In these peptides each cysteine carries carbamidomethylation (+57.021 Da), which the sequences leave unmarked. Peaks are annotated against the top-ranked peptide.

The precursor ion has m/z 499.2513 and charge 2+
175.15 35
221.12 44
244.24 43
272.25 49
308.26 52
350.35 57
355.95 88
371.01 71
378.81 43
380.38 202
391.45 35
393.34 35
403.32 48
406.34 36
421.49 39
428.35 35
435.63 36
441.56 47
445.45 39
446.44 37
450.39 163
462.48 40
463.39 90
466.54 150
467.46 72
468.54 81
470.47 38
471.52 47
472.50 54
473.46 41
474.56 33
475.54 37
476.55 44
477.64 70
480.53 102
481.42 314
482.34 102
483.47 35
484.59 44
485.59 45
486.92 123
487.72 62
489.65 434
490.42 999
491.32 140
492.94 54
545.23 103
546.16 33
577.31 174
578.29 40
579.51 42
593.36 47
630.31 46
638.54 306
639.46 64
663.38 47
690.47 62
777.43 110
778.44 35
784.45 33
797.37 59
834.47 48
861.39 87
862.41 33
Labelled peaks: 380.38 = y_8-H2O++, 577.31 = y_6+, 777.43 = y_8+, 690.47 = y_7+, 308.26 = b_3+, 403.32 = b_4-H2O+, 221.12 = b_2+, 578.29 = y_6+ M+1, 393.34 = a_4+, 778.44 = y_8+ M+1
Match: YGSLSNAASK - confident, 99%
Elemental formula: C42H68N12O16
Intensity explained: 14%
Bond coverage: 3 of 9
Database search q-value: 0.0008
Observed mass: 996.488 Da
Order not fixed by the main ion series: Y1-G2, S5-K10

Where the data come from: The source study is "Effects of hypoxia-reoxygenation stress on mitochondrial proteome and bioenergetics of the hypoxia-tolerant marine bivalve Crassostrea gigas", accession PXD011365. Sampled organism(s): Magallana gigas. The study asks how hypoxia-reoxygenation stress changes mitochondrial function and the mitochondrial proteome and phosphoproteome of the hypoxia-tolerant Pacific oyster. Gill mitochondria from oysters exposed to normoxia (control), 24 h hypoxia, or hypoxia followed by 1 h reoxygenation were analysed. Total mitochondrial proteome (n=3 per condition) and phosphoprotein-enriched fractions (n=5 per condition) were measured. Conditions of this sample: material: gill mitochondria; extract: phosphoprotein-enriched mitochondrial proteins. Digestion: trypsin. Fragment m/z values are accurate only to about 0.5.